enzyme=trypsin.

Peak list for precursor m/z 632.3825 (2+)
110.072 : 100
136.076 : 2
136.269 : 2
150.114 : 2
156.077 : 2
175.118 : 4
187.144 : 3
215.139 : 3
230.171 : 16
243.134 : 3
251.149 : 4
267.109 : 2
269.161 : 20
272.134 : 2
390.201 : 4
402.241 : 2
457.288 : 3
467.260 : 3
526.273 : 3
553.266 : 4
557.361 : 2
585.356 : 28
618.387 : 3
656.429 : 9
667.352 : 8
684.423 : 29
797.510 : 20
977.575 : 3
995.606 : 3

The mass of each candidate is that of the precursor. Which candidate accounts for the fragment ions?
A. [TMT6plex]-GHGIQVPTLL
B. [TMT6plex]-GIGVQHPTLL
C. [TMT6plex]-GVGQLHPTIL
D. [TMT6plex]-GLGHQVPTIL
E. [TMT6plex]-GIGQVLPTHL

The answer is E. Matching b and y ions: 1 for A, 3 for B, 2 for C, 2 for D and 7 for E.

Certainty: 98%
Explained peaks: [(110.072, "immonium H"), (684.423, "b5"), (585.356, "b4"), (797.510, "b6"), (269.161, "y2"), (230.171, "intact tag"), (656.429, "a5"), (251.149, "y2-H2O"), (977.575, "y9"), (995.606, "b8"), (467.260, "y4"), (557.361, "a4")]